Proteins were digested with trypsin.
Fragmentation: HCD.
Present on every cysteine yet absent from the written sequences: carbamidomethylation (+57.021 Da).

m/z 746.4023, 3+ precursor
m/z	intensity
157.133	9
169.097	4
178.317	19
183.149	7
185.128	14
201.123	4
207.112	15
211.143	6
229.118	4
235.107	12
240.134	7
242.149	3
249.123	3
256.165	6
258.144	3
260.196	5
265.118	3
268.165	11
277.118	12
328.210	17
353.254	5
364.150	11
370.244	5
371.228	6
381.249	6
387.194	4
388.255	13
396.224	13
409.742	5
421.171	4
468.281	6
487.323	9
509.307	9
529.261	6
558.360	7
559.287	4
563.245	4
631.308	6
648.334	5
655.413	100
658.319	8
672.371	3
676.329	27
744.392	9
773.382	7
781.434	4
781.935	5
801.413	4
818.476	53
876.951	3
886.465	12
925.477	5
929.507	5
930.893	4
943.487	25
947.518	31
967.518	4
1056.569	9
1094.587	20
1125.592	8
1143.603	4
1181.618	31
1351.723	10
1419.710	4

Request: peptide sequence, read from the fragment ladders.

With m/z 746.4023 and charge 3+, the precursor has a neutral mass of 2236.185 Da.

y series from the C-terminal end, starting value H2O + H+ (19.018):
y2 260.196: +241.178 = a gap consistent with K + L/I
y3 388.255: +128.059 = Q
y4 487.323: +99.068 = V
y5 558.360: +71.037 = A
y6 655.413: +97.053 = P
y7 818.476: +163.063 = Y
y8 947.518: +129.042 = E
y9 1094.587: +147.069 = F
y10 1181.618: +87.031 = S
y12 1351.723: +170.105 = a gap consistent with A + V, or G + L/I
What is left from the last y ion to MH+: 885.47 = a gap, left open

b-ion series, N-terminus onward, starting at 1.007 (a proton):
b2 185.128: +184.121 = a gap consistent with A + L/I
b3 256.165: +71.037 = A
b? 529.261: +273.096 = a gap consistent with C(+57.02) + L/I, or S + W
b? 676.329: +147.068 = F
b? 773.382: +97.053 = P
b? 886.465: +113.083 = L/I
b? 943.487: +57.022 = G
b? 1056.569: +113.082 = L/I
b? 1143.603: +87.034 = S
b? 1419.710: +276.107 = a gap consistent with E + F

From these steps alone: [184.121]A[273.096]FPLGLSFEYPAVQ[241.178]. I and L are not distinguished.

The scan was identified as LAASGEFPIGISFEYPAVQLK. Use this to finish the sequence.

184.121: LA, 184.121 by calculation
273.096: SGE, 273.096 by calculation
241.178: LK, 241.179 by calculation
The peptide's calculated mass is 2236.178 Da.

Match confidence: 99%
Assignments: y(2) at 260.196 | y(3) at 388.255 | y(4) at 487.323 | y(5) at 558.360 | y(6) at 655.413 | y(6)^2+ at 328.210 | y(7) at 818.476 | y(7)^2+ at 409.742 | y(8) at 947.518 | y(9) at 1094.587 | y(10) at 1181.618 | y(12) at 1351.723 | y(14)^2+ at 781.434 | b(2) at 185.128 | b(3) at 256.165 | b(6) at 529.261 | b(7) at 676.329 | b(8) at 773.382 | b(9) at 886.465 | b(10) at 943.487 | b(11) at 1056.569 | b(12) at 1143.603 | b(14) at 1419.710 | y(3)-H2O at 370.244 | y(3)-NH3 at 371.228 | y(8)-H2O at 929.507 | b(7)-H2O at 658.319 | b(10)-H2O at 925.477 | b(12)-H2O at 1125.592 | a(2) at 157.133 | a(7) at 648.334 | int PA at 169.097 | int PI-CO at 183.149 | int IS at 201.123 | int SF-CO at 207.112 | int PI at 211.143 | int SF at 235.107 | int GIS-H2O at 240.134 | int QL at 242.149 | int EF-CO at 249.123 | int GIS at 258.144 | int PIG at 268.165 | int EF at 277.118 | int SFE at 364.150 | int PIGI at 381.249 | int PAVQ at 396.224 | int SGEF at 421.171 | int PIGIS at 468.281 | int PAVQL at 509.307 | y(14)^2+ 13C at 781.935